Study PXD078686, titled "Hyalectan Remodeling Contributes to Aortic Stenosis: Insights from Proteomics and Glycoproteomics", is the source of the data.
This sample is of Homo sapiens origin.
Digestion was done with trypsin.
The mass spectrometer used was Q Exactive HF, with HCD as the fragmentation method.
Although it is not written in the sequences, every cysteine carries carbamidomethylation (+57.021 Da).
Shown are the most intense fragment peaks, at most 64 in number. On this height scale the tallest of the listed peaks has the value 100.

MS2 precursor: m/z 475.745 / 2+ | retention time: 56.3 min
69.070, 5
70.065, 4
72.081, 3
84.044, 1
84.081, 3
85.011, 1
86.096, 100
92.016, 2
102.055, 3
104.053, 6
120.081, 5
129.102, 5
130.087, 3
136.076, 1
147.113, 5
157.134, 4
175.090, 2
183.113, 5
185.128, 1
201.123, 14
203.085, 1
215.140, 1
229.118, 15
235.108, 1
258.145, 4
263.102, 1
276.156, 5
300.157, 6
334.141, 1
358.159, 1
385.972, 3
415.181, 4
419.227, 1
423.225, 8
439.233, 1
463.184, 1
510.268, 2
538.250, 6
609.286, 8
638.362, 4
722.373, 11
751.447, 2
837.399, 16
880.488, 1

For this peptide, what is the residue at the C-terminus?
K (lysine).

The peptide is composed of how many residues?
Peptide length = 8 residues.

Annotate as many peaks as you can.
84.044 -> E-H2O immonium; 84.081 -> K-NH3 immonium; 86.096 -> L/I immonium; 102.055 -> E immonium; 120.081 -> F immonium; 129.102 -> y1-H2O; 130.087 -> y1-NH3; 147.113 -> y1; 157.134 -> int(LA-CO); 185.128 -> int(LA); 201.123 -> a2; 229.118 -> b2; 235.108 -> int(DF-CO); 258.145 -> y2-H2O; 263.102 -> int(DF); 276.156 -> y2; 300.157 -> int(DLA); 334.141 -> int(ADF); 415.181 -> int(DLAD); 423.225 -> y3; 463.184 -> int(ADFE); 538.250 -> y4; 609.286 -> y5; 722.373 -> y6; 837.399 -> y7

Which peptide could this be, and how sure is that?
IDLADFEK (prob. 99%)

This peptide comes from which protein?
Fibrinogen-like protein 1 (FGL1, Q08830), residues 174 to 181.

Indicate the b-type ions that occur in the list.
b2.

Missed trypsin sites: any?
It has none.

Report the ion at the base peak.
The ion at m/z 86.096 is L/I immonium, corresponding to the immonium ion of leucine or isoleucine.